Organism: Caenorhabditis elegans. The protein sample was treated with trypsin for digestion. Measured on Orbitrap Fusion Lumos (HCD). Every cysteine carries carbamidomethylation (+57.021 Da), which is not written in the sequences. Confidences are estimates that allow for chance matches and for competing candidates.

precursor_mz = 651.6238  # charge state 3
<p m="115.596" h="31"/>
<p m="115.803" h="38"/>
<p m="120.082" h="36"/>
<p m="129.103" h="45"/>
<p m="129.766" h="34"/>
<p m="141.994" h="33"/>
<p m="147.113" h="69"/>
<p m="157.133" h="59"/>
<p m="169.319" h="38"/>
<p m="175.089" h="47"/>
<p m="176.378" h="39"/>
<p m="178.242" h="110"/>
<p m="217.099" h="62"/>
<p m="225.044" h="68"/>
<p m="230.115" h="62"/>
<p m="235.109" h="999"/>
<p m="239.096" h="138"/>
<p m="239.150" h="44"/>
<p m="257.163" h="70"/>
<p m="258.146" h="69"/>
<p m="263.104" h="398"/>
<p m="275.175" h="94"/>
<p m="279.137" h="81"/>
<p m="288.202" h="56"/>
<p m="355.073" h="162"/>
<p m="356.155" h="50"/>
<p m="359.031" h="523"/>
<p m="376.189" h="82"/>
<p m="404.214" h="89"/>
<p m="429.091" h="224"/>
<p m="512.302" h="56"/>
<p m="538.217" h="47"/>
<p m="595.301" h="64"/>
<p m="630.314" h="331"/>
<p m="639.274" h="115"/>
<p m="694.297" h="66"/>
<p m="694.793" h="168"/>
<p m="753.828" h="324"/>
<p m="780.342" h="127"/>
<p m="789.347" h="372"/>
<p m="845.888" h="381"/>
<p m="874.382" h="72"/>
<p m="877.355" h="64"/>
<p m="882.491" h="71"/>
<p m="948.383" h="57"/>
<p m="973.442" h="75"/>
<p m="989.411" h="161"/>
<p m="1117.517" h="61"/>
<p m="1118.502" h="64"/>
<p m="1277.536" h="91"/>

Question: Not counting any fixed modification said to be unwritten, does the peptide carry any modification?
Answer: No, none to report.

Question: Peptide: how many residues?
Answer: Length: 16 residues.

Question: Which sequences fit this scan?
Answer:
* DFLATQCKDDEPEEQK [secure, 99%]

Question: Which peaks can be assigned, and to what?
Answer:
235.109  a2
263.104  b2
845.888  y14²⁺
789.347  y13²⁺
630.314  y5
753.828  y12²⁺
694.793  y11-NH3²⁺
989.411  y8
780.342  y13-H2O²⁺
639.274  y10²⁺
275.175  y2
1277.536  y10
404.214  y3
376.189  b3
874.382  y7
257.163  y2-H2O
147.113  y1
258.146  y2-NH3
694.297  y11-H2O²⁺
230.115  internal TQ
1117.517  y9
129.103  y1-H2O
120.082  imm(F)